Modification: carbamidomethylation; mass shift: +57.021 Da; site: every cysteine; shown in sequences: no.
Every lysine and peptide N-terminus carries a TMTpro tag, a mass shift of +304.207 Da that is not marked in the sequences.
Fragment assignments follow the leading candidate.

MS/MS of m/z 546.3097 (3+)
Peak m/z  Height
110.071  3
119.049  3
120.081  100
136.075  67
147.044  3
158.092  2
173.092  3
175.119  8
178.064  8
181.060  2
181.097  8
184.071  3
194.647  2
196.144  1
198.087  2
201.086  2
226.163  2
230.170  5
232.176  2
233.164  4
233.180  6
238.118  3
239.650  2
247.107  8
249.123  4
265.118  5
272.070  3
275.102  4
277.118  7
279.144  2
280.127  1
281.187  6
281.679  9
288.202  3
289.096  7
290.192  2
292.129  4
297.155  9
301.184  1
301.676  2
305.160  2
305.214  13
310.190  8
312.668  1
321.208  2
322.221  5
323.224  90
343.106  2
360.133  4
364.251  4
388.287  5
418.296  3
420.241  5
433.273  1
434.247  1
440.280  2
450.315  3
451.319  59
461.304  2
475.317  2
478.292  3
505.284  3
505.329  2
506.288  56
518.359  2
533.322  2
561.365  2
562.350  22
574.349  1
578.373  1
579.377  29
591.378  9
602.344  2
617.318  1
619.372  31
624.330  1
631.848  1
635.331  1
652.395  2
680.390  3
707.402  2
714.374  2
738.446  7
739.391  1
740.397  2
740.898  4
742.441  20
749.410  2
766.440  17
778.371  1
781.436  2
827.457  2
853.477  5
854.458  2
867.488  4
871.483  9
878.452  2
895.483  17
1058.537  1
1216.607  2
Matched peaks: 120.081: imm. F, 136.075: imm. Y, 226.163: y(1)^2, 249.123: int. FE-CO, 277.118: int. FE, 281.679: y(2)-NH3^2, 290.192: y(2)^2, 292.129: int. YQ, 305.214: intact tag, 451.319: y(1), 478.292: a(2), 506.288: b(2), 561.365: y(2)-H2O, 562.350: y(2)-NH3, 579.377: y(2), 591.378: a(3), 602.344: b(3)-NH3, 619.372: b(3), 738.446: a(4), 742.441: y(3), 749.410: b(4)-NH3, 766.440: b(4), 853.477: y(4)-H2O, 854.458: y(4)-NH3, 867.488: a(5), 871.483: y(4), 878.452: b(5)-NH3, 895.483: b(5), 1058.537: b(6)
Suggested sequence: NSLFEYQK
Confidence: near certain, 99%
Competing matches: none
Mods: only the fixed ones; Chemical formula: C63[13C]14H119N13[15N]4O21; Theoretical neutral mass: 1635.9118 Da; Intensity explained: 62%; Backbone bonds with an ion: 6 of 7; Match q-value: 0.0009; Protein's organism: Homo sapiens; Measured neutral mass: 1635.907 Da; Residues the ladder does not order: N1-S2

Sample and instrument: Sampled organism(s): Homo sapiens. The protease here was trypsin. The instrument was Orbitrap Exploris 480, and the fragmentation method was HCD.